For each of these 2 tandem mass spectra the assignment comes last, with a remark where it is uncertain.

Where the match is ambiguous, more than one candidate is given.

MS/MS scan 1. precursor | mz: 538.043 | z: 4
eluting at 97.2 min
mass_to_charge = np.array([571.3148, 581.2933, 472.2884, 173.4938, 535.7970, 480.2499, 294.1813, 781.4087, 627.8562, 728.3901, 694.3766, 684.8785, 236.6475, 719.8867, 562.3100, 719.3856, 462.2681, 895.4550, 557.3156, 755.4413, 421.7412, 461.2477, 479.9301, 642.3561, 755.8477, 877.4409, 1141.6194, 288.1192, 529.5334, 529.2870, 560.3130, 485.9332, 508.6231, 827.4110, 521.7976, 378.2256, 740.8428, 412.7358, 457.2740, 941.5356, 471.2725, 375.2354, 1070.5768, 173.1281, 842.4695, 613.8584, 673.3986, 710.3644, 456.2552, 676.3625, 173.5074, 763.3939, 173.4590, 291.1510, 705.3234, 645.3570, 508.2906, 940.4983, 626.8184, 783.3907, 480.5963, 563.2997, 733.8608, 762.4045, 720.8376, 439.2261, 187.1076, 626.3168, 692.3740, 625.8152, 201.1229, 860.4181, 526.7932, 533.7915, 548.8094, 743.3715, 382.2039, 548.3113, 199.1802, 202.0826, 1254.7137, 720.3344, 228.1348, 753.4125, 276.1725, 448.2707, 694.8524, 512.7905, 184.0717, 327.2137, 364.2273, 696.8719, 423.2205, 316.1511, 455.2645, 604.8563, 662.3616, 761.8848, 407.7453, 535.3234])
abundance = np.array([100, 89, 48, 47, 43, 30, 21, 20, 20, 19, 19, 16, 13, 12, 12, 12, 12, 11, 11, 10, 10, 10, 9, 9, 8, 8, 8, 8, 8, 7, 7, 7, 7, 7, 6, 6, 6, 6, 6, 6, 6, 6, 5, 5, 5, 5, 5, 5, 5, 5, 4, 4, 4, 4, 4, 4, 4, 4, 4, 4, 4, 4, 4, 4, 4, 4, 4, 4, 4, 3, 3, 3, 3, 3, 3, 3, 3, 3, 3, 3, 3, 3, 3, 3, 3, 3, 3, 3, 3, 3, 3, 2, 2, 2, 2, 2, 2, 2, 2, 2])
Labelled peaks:
b10++	571.3148
y5	581.2933
b9++	535.7970
y4	480.2499
y2	294.1813
y7	781.4087
b11++	627.8562
b13++	728.3901
y6	694.3766
b12++	684.8785
b13-NH3++	719.8867
b10-H2O++	562.3100
b13-H2O++	719.3856
b8-H2O++	462.2681
y8	895.4550
b15+++	557.3156
b6	755.4413
b7++	421.7412
b5	642.3561
y8-H2O	877.4409
b10	1141.6194
int(TGE)	288.1192
b13+++	485.9332
b6++	378.2256
b7-H2O++	412.7358
b8	941.5356
b8++	471.2725
b9	1070.5768
int(LS-CO)	173.1281
b7	842.4695
b4	456.2552
y6-H2O	676.3625
y7-H2O	763.3939
y5++	291.1510
b4-NH3	439.2261
int(SV)	187.1076
int(LS)	201.1229
b9-H2O++	526.7932
precursor-NH3++++	533.7915
y7-H2O++	382.2039
int(NS)	202.0826
b11	1254.7137
int(LN)	228.1348
y2-H2O	276.1725
int(NS-H2O)	184.0717
b3	327.2137
y3	423.2205
int(EK[Carboxymethyl])	316.1511
Call: RAVEK[Carboxymethyl]LSVEALNSLTGEFK
Conf.: 0.75
Precursor neutral mass: 2148.143 Da

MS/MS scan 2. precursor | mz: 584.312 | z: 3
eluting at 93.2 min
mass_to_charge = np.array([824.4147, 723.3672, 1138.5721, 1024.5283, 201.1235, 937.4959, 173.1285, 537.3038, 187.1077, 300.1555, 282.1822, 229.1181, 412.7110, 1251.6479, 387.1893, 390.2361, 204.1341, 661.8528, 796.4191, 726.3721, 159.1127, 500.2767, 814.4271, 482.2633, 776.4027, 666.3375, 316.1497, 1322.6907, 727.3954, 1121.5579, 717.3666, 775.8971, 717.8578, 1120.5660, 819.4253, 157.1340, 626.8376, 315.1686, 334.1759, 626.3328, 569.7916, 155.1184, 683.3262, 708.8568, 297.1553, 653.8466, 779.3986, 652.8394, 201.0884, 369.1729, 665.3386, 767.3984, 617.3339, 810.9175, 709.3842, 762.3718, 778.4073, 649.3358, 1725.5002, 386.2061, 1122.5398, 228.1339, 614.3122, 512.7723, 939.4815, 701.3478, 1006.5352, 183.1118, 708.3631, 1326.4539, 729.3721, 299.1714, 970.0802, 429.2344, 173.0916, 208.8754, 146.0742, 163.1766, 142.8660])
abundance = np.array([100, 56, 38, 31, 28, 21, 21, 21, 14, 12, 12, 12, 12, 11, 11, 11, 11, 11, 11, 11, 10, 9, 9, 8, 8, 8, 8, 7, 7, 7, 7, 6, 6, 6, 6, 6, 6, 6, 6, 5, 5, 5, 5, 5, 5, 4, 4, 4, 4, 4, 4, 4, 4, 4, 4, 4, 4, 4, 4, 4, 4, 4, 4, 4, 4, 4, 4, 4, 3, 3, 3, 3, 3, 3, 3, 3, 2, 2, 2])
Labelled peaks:
y7	824.4147
y6	723.3672
y10	1138.5721
y9	1024.5283
b2	201.1235
y8	937.4959
a2	173.1285
y4	537.3038
y2-NH3	187.1077
int(VEA)	300.1555
b3-H2O	282.1822
int(VE)	229.1181
y7++	412.7110
y11	1251.6479
int(SVEA)	387.1893
y3	390.2361
y2	204.1341
y12++	661.8528
b8-H2O	796.4191
y13++	726.3721
b5	500.2767
b8	814.4271
b5-H2O	482.2633
y14++ isotope	776.4027
y5	666.3375
int(SVE)	316.1497
y12	1322.6907
b7	727.3954
y10-NH3	1121.5579
y13-H2O++	717.3666
y14++	775.8971
y13-NH3++	717.8578
y10-H2O	1120.5660
y15++	819.4253
y11++ isotope	626.8376
int(LNS)	315.1686
int(FK[Carboxymethyl])	334.1759
y11++	626.3328
y10++	569.7916
int(LNS-H2O)	297.1553
y12-H2O++	652.8394
int(EA)	201.0884
y14-NH3++	767.3984
y11-H2O++	617.3339
y15-NH3++	810.9175
b7-H2O	709.3842
int(ALNS)	386.2061
int(LN)	228.1339
y9++	512.7723
y9-H2O	1006.5352
b2-H2O	183.1118
int(ALN)	299.1714
b4	429.2344
int(EA-CO)	173.0916
Call: LSVEALNSLTGEFK[Carboxymethyl]GK
Conf.: 0.70
Precursor neutral mass: 1749.914 Da

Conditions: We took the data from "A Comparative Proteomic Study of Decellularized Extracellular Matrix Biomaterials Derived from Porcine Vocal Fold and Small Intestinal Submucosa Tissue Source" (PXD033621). Species sampled: Sus scrofa. The study compares the proteomes of decellularized extracellular matrix (dECM) biomaterials from two porcine tissue sources. Native vocal fold tissue, vocal fold dECM, and a commercial small intestinal submucosa dECM were each analysed in six runs. Protease used: trypsin. Spectra were acquired on Orbitrap Fusion.